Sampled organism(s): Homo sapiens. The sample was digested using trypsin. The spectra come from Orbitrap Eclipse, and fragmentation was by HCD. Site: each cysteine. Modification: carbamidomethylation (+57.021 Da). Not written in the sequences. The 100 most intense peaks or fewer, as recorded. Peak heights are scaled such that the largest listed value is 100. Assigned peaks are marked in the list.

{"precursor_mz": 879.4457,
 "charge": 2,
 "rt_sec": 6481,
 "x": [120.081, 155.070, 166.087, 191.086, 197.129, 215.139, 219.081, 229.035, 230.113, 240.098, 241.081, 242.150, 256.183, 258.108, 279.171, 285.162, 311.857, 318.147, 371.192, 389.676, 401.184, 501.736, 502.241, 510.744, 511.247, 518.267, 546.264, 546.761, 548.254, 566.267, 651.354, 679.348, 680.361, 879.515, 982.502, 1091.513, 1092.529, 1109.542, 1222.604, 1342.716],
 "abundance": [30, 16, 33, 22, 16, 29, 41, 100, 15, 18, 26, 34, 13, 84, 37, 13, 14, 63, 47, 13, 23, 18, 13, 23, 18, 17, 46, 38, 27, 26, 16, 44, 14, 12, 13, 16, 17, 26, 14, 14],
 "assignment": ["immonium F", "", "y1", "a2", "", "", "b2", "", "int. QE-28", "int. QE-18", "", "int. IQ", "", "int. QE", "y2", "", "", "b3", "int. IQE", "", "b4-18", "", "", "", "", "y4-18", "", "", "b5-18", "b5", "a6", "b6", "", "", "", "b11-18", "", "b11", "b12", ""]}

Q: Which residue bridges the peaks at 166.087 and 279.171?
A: The gap comes to 113.084. The residue that fits is leucine or isoleucine (L/I), residue mass 113.084.

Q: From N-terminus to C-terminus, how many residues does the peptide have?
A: Number of residues: 16.

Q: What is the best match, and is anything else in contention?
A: M[Oxidation]AVTFIGNSTAIQELF
Reliability: very strong, 99%

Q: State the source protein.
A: Tubulin beta chain (TUBB, P07437), residues 363 to 378.

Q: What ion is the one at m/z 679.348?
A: Assignment for m/z 679.348: b6, i.e. the first 6 residues (MAVTFI), charge 1+.

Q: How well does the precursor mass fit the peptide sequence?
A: Referenced to the computed m/z of 879.4426, the error is +3.6 ppm.

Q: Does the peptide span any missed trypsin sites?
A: Zero missed sites.